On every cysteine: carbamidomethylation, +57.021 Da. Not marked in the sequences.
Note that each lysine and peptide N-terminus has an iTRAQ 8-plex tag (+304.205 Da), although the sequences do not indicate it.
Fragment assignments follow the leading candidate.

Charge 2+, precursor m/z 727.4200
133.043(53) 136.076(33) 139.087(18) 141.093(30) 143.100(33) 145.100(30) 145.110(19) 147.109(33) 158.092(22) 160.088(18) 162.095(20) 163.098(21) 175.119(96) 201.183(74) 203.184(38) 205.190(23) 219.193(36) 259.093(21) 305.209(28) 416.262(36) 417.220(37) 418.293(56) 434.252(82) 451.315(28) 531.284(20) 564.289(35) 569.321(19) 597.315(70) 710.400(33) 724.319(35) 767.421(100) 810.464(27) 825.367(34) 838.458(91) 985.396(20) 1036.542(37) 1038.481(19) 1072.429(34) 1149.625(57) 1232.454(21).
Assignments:
175.119: y1 +R
1036.542: y10
418.293: b1 +L
158.092: y1-NH3
Proposed peptide: LGTLSPAFSTR
Reliability: tentative, 60%
Other contenders: none close
Neutral mass: 1452.825 Da
Another precursor seems to contribute: EYLGAICSCTCFGGQR, charge 3, m/z 728.34; its peaks: y4 417.220, y5 564.289, b2 597.315, b3 710.400, y6 724.319, b4 767.421, y7 825.367, b5 838.458, y8 985.396, y9 1072.429, y10 1232.454

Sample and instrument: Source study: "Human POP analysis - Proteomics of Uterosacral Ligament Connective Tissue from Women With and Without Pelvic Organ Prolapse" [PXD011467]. The sample was obtained from Homo sapiens. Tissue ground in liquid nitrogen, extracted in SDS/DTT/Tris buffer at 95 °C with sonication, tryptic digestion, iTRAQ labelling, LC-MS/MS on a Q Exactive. The sample: material: uterosacral ligament connective tissue. Cleaved with trypsin. Measurements were performed with Q Exactive as the instrument.